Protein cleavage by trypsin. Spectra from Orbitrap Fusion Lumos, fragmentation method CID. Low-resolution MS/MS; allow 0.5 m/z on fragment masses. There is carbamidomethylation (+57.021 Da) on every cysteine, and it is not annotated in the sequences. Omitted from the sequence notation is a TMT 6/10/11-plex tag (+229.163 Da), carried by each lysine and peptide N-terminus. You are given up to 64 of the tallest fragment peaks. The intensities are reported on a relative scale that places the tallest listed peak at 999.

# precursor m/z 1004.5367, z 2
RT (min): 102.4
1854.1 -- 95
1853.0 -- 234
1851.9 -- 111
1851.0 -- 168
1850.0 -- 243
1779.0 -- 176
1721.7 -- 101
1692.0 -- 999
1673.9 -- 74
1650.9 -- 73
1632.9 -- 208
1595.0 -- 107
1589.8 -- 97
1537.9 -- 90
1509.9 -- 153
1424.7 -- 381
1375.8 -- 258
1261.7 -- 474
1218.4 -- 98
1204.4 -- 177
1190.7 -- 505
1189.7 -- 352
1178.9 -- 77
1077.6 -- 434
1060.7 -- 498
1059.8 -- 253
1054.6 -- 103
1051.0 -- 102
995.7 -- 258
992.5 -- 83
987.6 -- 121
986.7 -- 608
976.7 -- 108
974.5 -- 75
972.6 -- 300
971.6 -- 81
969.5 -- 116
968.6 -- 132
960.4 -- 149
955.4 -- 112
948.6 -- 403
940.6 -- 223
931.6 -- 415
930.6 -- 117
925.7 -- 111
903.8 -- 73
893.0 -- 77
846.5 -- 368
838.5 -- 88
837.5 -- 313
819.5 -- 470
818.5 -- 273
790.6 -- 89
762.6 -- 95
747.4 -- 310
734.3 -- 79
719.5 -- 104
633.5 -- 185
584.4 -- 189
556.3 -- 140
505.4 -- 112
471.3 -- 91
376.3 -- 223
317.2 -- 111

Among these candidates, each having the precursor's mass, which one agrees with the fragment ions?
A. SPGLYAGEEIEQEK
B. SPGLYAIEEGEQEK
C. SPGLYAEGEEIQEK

Option: B; peptide: SPGLYAIEEGEQEK. b and y ions matched: 18 for A, 24 for B and 17 for C.

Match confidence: very high, 99%
Matched peaks: 1692.0 y13+, 1190.7 y8+, 1060.7 b8+, 1261.7 y9+, 819.5 y5+, 1077.6 y7+, 931.6 b7+, 948.6 y6+, 1424.7 y10+, 846.5 y13++, 1189.7 b9+, 837.5 y13-H2O++, 747.4 b5+, 818.5 b6+, 995.7 prec-H2O++, 1375.8 b11+, 376.3 y1+, 1632.9 b13+, 584.4 b4+, 633.5 y3+, 930.6 y6-H2O+, 505.4 y2+, 317.2 b1+, 1595.0 y12+, 719.5 a5+, 762.6 y4+, 471.3 b3+, 1537.9 y11+, 790.6 a6+, 1673.9 y13-H2O+, 903.8 a7+